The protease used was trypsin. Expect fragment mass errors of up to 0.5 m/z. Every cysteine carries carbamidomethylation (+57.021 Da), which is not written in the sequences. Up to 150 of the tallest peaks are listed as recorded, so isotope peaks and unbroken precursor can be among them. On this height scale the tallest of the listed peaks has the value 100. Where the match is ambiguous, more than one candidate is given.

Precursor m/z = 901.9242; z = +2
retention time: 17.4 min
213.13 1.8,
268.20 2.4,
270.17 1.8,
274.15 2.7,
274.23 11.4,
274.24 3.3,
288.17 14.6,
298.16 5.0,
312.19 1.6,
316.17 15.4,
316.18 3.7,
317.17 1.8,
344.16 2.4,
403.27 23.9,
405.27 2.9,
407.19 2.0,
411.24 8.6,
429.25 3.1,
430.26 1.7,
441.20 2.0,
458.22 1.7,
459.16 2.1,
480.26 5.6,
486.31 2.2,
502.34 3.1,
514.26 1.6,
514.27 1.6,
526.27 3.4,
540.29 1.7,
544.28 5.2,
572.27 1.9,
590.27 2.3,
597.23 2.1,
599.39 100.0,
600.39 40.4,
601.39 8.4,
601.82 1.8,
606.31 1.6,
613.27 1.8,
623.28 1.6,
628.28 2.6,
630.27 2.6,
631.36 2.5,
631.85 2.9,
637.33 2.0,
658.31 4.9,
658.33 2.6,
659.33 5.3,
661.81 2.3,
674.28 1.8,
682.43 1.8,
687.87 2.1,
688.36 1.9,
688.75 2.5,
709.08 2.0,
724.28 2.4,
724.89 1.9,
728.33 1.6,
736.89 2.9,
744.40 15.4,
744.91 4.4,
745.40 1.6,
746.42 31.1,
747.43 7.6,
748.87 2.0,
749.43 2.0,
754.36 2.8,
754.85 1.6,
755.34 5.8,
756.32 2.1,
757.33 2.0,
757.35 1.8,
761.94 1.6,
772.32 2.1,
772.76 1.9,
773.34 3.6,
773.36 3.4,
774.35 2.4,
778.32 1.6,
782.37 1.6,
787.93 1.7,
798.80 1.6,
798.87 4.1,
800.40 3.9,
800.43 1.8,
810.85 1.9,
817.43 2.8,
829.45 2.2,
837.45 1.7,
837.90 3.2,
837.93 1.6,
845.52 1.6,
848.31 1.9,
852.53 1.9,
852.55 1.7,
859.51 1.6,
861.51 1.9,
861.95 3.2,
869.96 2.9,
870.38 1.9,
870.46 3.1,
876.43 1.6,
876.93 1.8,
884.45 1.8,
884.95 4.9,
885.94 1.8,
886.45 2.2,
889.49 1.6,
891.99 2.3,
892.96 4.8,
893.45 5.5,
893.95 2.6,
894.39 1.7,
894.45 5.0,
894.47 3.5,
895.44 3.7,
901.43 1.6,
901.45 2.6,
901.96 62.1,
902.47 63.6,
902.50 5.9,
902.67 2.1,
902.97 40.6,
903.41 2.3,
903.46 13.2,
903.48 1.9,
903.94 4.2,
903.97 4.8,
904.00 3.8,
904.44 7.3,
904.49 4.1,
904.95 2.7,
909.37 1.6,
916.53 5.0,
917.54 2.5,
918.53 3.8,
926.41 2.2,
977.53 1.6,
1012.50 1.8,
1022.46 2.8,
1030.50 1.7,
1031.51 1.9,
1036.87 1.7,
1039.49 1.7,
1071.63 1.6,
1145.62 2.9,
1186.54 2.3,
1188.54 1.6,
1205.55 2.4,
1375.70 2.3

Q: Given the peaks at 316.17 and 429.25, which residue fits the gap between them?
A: Gap 113.08: leucine or isoleucine (L/I), residue mass 113.08.

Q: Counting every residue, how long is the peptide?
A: Its length is 15 residues.

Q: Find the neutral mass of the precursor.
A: The expression (m/z − 1.00728) × 2 evaluates to 1801.834 Da.

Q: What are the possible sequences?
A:
1. EWIDNDNGLM(+15.99)PVEVR 99%

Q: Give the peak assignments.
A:
274.23,y(2)
288.17,a(2)
298.16,b(2)-H2O
316.17,b(2)
403.27,y(3)
411.24,b(3)-H2O
429.25,b(3)
502.34,y(4)
526.27,b(4)-H2O
544.28,b(4)
599.39,y(5)
600.39,y(5) M+1
658.31,b(5)
744.40,y(13)++
746.42,y(6)
747.43,y(6) M+1
755.34,b(6)-H2O
773.34,b(6)
916.53,y(8)
917.54,y(8) M+1
926.41,b(8)-H2O
1145.62,y(10)
1186.54,b(10)-H2O

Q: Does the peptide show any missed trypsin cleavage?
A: No missed sites.

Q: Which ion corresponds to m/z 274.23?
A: m/z 274.23 is due to y(2), that is, the last 2 residues (VR), charge 1+.

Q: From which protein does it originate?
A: PMA1 stabilization in the Golgi protein 1 (PSG1, P36081), residues 239 to 253.

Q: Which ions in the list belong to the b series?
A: b2, b3, b4, b5 and b6.